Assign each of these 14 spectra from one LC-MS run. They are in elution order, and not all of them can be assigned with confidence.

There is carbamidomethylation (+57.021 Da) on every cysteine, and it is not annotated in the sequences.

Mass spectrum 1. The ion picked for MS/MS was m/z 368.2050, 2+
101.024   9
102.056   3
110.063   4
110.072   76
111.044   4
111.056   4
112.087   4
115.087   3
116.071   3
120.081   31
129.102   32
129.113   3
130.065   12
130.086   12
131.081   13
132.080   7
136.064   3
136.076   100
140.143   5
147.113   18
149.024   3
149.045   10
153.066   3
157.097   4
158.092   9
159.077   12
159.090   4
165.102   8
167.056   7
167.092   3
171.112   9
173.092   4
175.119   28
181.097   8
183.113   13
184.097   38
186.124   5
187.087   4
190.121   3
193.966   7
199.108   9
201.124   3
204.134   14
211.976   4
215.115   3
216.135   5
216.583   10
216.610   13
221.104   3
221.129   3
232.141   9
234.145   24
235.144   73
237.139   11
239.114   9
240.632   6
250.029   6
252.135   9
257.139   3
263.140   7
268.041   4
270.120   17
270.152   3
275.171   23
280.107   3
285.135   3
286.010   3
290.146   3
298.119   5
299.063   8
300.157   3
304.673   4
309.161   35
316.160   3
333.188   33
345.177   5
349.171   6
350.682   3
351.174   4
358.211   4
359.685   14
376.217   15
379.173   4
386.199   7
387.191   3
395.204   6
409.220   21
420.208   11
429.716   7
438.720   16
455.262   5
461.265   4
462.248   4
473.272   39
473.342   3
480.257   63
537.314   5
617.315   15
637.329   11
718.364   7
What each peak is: 147.113 y1 | 204.134 y2 | 275.171 y3 | 376.217 y4 | 473.272 y5 | 237.139 y5 2+ | 263.140 b2 | 129.102 y1-H2O | 130.086 y1-NH3 | 186.124 y2-H2O | 358.211 y4-H2O | 455.262 y5-H2O | 235.144 a2 | 136.076 imm(Y)
Putative IDs:
1. YVPTAGK - medium

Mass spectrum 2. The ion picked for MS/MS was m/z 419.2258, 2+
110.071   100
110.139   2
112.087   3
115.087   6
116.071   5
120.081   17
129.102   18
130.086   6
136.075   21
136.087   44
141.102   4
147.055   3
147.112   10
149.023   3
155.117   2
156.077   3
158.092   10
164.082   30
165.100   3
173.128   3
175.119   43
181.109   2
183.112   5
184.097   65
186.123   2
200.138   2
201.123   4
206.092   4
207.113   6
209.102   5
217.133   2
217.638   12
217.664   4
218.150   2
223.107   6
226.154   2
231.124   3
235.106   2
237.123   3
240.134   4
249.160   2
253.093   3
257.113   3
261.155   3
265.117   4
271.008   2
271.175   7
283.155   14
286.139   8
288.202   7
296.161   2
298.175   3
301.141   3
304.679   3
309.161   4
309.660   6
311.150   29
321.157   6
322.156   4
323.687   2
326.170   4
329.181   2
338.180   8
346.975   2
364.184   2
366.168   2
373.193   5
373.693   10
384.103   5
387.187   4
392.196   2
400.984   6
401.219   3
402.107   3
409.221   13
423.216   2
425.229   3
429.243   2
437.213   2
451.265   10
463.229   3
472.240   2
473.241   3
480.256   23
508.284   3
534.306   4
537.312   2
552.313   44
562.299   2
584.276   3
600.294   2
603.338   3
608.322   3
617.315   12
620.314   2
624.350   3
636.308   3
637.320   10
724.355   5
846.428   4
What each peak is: 175.119 y1 | 338.180 y2 | 451.265 y3 | 637.320 y5 | 724.355 y6 | 201.123 b2 | 387.187 b4 | 158.092 y1-NH3 | 321.157 y2-NH3 | 562.299 y4-H2O | 183.112 b2-H2O | 240.134 b3-H2O | 173.128 a2 | 112.087 imm(R-NH3) | 136.075 imm(Y)
Putative IDs:
1. LSGELYR - medium

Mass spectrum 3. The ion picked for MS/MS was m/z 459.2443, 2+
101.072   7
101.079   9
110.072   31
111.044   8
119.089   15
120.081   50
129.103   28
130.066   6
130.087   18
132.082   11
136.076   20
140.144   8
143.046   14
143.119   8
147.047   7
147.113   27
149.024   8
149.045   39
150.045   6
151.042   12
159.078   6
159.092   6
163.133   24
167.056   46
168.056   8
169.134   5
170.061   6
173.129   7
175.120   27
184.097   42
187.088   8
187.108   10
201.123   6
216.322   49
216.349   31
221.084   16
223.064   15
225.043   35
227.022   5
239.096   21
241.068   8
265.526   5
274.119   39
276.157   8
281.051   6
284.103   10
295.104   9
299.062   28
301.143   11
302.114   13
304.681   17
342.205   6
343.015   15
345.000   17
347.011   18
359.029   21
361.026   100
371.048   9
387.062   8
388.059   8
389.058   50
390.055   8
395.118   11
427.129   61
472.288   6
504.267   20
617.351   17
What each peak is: none
Putative IDs: unknown

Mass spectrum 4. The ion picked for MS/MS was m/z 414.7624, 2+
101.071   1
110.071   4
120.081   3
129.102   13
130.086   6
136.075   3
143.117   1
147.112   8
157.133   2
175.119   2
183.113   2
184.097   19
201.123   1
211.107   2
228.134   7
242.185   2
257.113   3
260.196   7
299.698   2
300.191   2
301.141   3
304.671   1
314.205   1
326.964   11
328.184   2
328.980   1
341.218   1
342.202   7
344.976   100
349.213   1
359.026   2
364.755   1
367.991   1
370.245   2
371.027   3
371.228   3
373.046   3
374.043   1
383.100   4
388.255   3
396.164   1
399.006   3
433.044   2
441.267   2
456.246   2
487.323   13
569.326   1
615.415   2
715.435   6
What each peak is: 147.112 y1 | 260.196 y2 | 388.255 y3 | 487.323 y4 | 342.202 b3 | 441.267 b4 | 569.326 b5 | 129.102 y1-H2O | 130.086 y1-NH3 | 242.185 y2-H2O | 370.245 y3-H2O | 371.228 y3-NH3 | 211.107 b2-H2O | 201.123 a2 | 314.205 a3 | 341.218 internal LVQ | 101.071 imm(Q)
Putative IDs:
1. VELVQLK - medium

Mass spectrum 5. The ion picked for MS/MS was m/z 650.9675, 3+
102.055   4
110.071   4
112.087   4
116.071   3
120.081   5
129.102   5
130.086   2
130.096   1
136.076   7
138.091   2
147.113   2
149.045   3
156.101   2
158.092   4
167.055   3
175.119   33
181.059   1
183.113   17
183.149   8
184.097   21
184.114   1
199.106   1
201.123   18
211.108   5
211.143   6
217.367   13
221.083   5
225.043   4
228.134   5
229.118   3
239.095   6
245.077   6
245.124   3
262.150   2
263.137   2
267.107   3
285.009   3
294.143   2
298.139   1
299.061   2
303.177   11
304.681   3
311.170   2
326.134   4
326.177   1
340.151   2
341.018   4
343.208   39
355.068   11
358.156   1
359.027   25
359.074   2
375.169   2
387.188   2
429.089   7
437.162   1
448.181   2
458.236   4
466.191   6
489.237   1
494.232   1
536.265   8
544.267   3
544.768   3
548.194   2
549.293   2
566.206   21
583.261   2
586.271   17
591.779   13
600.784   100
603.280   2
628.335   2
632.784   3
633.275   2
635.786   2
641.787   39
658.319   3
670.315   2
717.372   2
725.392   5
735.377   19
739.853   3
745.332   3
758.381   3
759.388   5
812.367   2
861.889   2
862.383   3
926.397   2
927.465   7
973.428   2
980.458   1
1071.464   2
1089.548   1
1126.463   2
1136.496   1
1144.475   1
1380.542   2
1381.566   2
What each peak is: 175.119 y1 | 343.208 y3 | 458.236 y4 | 670.315 y6 | 544.267 y9 2+ | 658.319 y10 2+ | 739.853 y11 2+ | 861.889 y13 2+ | 229.118 b2 | 158.092 y1-NH3 | 211.108 b2-H2O | 326.134 b3-H2O | 102.055 a1 | 201.123 a2 | 112.087 imm(R-NH3) | 120.081 imm(F) | 136.076 imm(Y) | 544.768 y9 2+ isotope | 862.383 y13 2+ isotope
Putative IDs:
1. EVDEYK[Succinyl]NFRPDDPAR - fairly high
Chemical formula: C84H123N23O31
Calculated mass: 1949.8755 Da
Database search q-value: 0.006
Organism: Mus musculus
Order not fixed by the main ion series: E1-V2, D3-E4, N7-R9, P10-D11, P13-A14

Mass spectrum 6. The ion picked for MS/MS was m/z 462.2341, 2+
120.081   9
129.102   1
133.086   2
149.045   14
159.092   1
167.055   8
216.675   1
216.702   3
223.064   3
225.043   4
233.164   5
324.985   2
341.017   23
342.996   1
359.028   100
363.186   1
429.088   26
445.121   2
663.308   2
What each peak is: 363.186 y3 | 663.308 y5 | 129.102 y1-H2O | 233.164 a2 | 120.081 imm(F) | 159.092 imm(W)
Putative IDs:
1. FIWNSEK - low

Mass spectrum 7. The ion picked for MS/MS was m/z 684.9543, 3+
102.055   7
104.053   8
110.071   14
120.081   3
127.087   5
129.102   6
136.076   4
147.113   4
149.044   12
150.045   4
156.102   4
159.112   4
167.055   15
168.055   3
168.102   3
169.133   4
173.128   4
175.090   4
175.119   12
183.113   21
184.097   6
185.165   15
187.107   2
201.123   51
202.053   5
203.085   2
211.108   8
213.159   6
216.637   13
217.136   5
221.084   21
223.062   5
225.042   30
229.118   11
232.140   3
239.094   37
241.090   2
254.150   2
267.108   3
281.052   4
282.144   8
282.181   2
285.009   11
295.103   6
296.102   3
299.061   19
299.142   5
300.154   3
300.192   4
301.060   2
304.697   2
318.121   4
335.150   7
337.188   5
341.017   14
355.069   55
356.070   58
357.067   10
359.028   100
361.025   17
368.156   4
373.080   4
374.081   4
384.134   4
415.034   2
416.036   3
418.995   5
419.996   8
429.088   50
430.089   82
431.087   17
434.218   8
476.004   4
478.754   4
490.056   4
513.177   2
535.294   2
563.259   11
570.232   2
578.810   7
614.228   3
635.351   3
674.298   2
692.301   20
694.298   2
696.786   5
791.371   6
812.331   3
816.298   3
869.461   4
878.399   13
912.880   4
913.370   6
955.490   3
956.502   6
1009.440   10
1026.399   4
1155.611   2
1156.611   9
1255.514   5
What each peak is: none
Putative IDs: unidentified

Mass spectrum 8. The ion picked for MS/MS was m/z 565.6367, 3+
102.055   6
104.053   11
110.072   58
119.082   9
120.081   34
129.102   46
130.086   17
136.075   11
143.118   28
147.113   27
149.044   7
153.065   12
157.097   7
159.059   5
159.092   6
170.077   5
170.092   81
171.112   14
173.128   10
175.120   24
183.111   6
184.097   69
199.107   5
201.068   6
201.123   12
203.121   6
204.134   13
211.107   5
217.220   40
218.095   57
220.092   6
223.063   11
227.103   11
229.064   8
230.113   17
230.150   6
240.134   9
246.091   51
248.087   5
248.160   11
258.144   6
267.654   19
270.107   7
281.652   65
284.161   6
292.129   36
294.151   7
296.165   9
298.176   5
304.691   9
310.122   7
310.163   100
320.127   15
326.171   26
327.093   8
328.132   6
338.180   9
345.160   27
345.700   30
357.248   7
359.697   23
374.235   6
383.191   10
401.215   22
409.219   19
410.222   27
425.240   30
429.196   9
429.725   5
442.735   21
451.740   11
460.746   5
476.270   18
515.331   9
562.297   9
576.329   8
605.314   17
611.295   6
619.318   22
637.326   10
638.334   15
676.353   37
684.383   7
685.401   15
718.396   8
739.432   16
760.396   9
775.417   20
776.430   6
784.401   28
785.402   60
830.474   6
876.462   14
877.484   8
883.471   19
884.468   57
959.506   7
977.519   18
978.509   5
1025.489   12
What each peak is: none
Putative IDs: not identified

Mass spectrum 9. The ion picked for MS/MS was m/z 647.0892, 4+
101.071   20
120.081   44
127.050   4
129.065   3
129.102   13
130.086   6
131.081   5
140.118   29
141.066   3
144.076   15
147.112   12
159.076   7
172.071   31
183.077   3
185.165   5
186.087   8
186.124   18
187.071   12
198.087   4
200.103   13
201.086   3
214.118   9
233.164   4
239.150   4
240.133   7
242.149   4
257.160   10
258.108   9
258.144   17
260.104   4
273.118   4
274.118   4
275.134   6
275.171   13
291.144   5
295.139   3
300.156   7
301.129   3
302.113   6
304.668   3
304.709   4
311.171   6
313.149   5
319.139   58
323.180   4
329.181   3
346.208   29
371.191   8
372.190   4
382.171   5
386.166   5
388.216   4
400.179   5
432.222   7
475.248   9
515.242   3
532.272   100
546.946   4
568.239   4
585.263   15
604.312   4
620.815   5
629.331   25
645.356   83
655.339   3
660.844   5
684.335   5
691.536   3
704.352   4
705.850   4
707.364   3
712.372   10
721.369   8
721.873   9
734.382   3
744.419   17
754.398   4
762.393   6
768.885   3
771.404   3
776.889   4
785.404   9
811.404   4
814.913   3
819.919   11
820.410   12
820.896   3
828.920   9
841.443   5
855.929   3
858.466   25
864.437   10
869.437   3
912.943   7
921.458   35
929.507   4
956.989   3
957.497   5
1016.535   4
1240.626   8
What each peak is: none
Putative IDs: no reliable match

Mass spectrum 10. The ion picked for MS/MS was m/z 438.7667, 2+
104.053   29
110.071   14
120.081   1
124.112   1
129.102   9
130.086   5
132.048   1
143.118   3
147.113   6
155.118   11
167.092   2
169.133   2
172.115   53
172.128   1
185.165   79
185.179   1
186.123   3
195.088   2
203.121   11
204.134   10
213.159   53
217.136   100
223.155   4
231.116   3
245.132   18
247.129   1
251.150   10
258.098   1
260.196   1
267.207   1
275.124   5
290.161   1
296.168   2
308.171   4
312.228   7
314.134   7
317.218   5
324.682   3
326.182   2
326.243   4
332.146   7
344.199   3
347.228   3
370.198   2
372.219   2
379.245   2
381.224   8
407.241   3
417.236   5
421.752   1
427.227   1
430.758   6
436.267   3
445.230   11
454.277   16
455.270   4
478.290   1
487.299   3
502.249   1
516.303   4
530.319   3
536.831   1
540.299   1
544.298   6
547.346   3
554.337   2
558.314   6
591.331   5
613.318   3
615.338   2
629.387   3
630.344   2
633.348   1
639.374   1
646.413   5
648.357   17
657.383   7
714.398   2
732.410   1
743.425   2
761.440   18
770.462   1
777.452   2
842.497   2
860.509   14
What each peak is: 147.113 y1 | 260.196 y2 | 347.228 y3 | 547.346 y5 | 646.413 y6 | 777.452 y7 | 231.116 b2 | 129.102 y1-H2O | 130.086 y1-NH3 | 530.319 y5-NH3 | 629.387 y6-NH3 | 203.121 a2 | 104.053 imm(M)
Putative IDs:
1. VMVSISLK - medium

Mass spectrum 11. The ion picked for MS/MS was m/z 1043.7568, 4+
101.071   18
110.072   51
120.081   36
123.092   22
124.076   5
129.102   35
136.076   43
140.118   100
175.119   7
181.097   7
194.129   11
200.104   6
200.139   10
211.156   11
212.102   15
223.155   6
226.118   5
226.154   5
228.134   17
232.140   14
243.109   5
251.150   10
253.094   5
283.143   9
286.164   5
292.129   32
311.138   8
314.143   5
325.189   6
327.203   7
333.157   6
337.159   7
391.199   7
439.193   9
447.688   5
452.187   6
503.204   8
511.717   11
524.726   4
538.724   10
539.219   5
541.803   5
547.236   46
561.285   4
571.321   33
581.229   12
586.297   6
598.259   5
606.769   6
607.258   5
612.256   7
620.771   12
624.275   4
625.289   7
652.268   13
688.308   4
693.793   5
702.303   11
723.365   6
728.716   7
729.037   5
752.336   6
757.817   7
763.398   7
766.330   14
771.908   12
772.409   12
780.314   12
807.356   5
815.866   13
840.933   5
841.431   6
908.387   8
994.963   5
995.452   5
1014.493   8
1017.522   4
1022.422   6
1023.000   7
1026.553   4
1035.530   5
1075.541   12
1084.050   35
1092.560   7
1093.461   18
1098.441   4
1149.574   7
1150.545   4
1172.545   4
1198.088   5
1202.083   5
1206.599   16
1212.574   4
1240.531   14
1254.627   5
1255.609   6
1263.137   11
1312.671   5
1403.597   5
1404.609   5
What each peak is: none
Putative IDs: no confident match

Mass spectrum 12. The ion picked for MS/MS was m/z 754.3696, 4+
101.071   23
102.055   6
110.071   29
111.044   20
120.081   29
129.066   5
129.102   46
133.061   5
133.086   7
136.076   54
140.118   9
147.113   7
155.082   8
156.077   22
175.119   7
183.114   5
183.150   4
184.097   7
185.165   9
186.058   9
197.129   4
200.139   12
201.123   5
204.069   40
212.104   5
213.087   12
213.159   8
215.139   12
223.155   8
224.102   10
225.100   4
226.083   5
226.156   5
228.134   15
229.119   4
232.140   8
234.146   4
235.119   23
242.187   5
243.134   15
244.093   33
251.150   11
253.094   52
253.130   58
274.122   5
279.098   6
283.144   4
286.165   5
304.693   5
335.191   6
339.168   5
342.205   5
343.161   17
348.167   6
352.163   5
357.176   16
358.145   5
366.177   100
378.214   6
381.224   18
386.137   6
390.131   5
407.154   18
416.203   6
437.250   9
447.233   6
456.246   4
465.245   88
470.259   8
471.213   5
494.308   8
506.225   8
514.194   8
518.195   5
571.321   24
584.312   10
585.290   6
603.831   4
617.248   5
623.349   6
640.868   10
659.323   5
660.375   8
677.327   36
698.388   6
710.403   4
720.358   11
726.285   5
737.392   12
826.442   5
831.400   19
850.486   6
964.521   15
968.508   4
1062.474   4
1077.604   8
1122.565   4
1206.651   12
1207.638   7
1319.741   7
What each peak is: none
Putative IDs: unknown

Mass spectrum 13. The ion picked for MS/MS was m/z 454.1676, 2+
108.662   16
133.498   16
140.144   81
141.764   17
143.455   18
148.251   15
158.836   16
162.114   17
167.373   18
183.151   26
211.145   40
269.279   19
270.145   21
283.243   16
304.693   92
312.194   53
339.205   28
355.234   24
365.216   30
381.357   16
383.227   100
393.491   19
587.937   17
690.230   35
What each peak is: none
Putative IDs: no confident match

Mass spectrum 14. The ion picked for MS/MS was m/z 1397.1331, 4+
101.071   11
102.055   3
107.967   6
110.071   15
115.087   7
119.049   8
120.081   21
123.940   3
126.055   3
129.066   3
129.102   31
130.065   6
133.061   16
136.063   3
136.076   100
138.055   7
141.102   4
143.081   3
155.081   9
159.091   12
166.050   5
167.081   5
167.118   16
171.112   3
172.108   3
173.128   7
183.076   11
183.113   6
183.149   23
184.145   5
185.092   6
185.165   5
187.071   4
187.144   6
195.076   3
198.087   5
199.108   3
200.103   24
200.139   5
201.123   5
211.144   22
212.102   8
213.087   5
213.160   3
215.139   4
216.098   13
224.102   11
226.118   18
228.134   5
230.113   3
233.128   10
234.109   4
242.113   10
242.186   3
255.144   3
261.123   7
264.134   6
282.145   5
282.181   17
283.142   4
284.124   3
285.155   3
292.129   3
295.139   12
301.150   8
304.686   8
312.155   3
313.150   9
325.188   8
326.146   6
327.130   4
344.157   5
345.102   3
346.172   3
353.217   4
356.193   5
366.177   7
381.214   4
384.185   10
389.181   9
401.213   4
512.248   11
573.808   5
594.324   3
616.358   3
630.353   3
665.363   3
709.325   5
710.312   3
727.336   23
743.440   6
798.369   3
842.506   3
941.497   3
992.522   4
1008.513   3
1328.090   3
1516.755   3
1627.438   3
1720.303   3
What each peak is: none
Putative IDs: no peptide assigned

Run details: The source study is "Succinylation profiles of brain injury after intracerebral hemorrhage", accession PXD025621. The sample was prepared from Mus musculus. Experimental condition: strain: C57BL/6; material: brain tissue; treatment: sham (saline injection); time: 3 days after surgery; extract: succinyllysine-enriched peptides. Enzyme used for proteolysis: trypsin. Data were collected with HCD fragmentation on Q Exactive HF.